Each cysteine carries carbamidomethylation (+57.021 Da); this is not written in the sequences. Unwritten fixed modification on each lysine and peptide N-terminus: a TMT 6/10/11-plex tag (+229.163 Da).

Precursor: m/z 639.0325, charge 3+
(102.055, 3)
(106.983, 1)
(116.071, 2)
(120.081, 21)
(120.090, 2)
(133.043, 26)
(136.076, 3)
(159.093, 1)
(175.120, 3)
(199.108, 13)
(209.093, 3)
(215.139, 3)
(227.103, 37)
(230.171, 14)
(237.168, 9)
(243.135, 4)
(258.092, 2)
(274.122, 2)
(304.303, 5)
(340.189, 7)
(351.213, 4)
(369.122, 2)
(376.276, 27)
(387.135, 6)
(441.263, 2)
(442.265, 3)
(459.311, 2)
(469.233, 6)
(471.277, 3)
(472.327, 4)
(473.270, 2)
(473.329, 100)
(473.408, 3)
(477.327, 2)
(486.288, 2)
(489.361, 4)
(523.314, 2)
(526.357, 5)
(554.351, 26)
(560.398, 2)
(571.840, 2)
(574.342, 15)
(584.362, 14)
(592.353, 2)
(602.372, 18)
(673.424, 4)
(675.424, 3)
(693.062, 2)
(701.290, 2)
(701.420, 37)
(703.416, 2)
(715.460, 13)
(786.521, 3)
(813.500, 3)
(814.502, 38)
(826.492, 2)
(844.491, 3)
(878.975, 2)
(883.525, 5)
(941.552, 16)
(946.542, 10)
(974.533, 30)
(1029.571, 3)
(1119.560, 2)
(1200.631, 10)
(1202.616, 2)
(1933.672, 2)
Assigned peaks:
y1 +K: 376.276
y2 +P: 473.329
y2^2: 237.168
y3 +E: 602.372
y4 +I: 715.460
y5 +E: 844.491
y6 +P: 941.552
y6^2: 471.277
b2 +PN: 441.263
b3 +I: 554.351
b4 +F: 701.420
b5 +L: 814.502
b6 +C: 974.533
b8 +PE: 1200.631
y3-18: 584.362
y5-18: 826.492
a3: 526.357
a4: 673.424
a6: 946.542
int PE-28: 199.108
int PE-18: 209.093
int EI-28: 215.139
int PE: 227.103
int EI: 243.135
int CP: 258.092
int LC: 274.122
int PEI: 340.189
int CPE-18: 369.122
int CPE: 387.135
int PEIE: 469.233
immonium E: 102.055
immonium F: 120.081
immonium C(cam): 133.043
tag ion: 230.171
ID: PNIFLCPEIEPK
Estimated probability: 99%
Modifications: only the fixed ones; Formula: C83[13C]8H145N17[15N]2O23S; Error: +3.5 ppm; Share of listed intensity explained: 84%; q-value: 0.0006; Measured neutral mass: 1914.076 Da; Order not fixed by the main ion series: P1-N2

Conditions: The analysed material came from Rattus norvegicus. Experimental condition: material: adenohypophysis; multiplexed conditions: negative control and GnRH (gonadorelin) treated. Digest: trypsin. Setup: Q Exactive HF, HCD.